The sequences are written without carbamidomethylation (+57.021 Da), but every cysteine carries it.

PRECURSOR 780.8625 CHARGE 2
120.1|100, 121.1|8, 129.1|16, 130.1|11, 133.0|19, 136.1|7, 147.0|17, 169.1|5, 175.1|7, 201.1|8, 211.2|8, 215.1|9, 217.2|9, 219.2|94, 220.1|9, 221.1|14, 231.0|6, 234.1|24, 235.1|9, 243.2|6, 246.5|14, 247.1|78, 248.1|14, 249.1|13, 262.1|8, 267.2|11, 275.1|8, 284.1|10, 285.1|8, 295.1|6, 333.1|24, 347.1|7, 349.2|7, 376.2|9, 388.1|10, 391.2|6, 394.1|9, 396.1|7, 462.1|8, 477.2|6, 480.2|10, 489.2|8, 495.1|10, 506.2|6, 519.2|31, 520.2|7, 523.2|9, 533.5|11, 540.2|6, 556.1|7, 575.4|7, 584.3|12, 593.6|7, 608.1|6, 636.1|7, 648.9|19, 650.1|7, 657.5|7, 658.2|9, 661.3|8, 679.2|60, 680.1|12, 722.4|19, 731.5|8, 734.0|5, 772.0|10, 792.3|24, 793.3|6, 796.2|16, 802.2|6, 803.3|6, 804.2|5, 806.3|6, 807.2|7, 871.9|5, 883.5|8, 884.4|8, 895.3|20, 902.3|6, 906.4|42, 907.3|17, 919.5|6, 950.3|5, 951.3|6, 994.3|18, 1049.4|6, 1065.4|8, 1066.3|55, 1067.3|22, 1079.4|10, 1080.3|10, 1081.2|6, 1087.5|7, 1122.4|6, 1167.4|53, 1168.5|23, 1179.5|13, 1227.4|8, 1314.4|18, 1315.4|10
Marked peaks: y1 +K (147.0), y3 +SV (333.1), y4 +E (462.1), y5 +G (519.2), y6 +C (679.2), y7 +I (792.3), y8 +N (906.4), y9 +C (1066.3), y10 +T (1167.4), y10^2 (584.3), y11 +F (1314.4), y12^2 +F (731.5), b2 +VF (247.1), b3 +F (394.1), b4 +T (495.1), y1-18 (129.1), y6-18 (661.3), y9-17 (1049.4), b3-18 (376.2), b4-18 (477.2), a2 (219.2), precursor-18^2 (772.0), F immonium (120.1), y5 M+1 (520.2), y6 M+1 (680.1), y7 M+1 (793.3), y8 M+1 (907.3), y9 M+1 (1067.3), y10 M+1 (1168.5)
Hits: {"VFFTCNICGESVK": 0.99}
Modified residues: only the fixed ones; Chemical formula: C68H105N17O21S2; Precursor error: -0.5 ppm; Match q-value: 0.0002

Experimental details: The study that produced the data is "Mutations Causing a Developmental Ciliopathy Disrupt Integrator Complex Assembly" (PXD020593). The study's record names Drosophila melanogaster and Homo sapiens. enzyme=trypsin. The instrument was Orbitrap Fusion. Fragments were measured at unit resolution, so match them within 0.5 m/z.